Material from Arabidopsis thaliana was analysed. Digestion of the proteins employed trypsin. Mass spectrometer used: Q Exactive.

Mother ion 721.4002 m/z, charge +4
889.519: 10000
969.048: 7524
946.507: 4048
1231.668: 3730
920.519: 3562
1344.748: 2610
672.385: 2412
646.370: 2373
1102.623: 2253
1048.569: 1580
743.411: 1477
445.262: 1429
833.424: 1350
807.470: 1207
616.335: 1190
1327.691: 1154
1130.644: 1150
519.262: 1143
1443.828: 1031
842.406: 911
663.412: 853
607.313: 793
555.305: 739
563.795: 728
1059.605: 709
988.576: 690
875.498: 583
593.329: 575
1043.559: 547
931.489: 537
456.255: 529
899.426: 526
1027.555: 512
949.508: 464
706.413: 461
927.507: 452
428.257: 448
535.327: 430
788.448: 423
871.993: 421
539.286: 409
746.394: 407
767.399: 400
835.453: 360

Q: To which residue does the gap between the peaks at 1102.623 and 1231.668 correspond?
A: Measured gap 129.045 versus residue mass 129.043: a match to glutamate (E).

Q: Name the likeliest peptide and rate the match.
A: LSNLGAKFDPPEGIVIENVPEKFVAAK
P(correct): 99%

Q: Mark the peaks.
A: b4+ (428.257), y8++ (445.262), y5+ (535.327), b6-NH3+ (539.286), int(PPEGIV) (593.329), y11++ (616.335), y18+++ (646.370), y6+ (663.412), y15++ (807.470), y16++ (871.993), y8+ (889.519), y17++ (920.519), b9+ (946.507), y18++ (969.048), y9+ (988.576), b10+ (1043.559), y10+ (1102.623), y11+ (1231.668), y12+ (1344.748), y13+ (1443.828)

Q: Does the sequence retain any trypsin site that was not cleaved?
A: The count is 2, after K7 and K22.

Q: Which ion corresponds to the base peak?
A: m/z 889.519 is labelled y8+, which refers to the last 8 residues (PEKFVAAK), charge 1+.

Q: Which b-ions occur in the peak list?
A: b4, b9 and b10.